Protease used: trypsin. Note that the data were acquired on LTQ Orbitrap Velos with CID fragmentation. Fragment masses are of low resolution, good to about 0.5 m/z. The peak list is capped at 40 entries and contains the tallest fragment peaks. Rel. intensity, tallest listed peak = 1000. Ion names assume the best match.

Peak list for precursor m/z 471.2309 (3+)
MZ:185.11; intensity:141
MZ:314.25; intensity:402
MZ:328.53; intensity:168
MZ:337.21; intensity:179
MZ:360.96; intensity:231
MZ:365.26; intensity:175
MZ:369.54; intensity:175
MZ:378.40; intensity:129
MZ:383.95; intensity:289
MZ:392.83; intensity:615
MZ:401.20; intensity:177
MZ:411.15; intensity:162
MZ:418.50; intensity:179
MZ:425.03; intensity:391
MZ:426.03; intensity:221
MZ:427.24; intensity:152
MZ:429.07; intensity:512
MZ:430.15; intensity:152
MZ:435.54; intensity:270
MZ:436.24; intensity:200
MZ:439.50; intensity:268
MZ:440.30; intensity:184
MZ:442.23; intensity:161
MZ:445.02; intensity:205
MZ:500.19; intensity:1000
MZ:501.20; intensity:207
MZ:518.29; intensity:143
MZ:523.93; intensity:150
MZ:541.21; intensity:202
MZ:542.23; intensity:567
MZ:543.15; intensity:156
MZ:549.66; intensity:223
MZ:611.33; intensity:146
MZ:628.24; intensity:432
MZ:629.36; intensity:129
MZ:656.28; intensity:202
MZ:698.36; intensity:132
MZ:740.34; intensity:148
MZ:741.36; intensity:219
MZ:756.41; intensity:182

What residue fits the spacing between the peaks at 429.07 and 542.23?
The gap amounts to 113.16; the matching residue is leucine or isoleucine (L/I) at residue mass 113.08.

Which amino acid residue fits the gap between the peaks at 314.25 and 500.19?
With a residue mass of 186.08, tryptophan (W) matches the gap of 185.94.

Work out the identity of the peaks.
185.11 = y1 +R(+10), 314.25 = y2 +E, 500.19 = y3 +W, 628.24 = y4 +Q, 756.41 = y5 +Q, 429.07 = b3 +HYQ, 542.23 = b4 +I, 656.28 = b5 +N, 328.53 = b5^2, 392.83 = b6^2 +Q, 549.66 = b8^2 +QW, 411.15 = b3-H2O, 401.20 = a3, 430.15 = b3 M+1, 501.20 = y3 M+1, 543.15 = b4 M+1, 629.36 = y4 M+1

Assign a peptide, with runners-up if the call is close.
HYQINQQWER(+10)
Probability: 99%
Runners-up: none in contention

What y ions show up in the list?
y1, y2, y3, y4 and y5.

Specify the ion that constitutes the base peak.
The ion observed at m/z 500.19 is y3. It represents the last 3 residues (WER), charge 1+.

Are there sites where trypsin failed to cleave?
Zero.

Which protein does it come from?
Fibronectin (FN1, P02751), residues 58 to 67.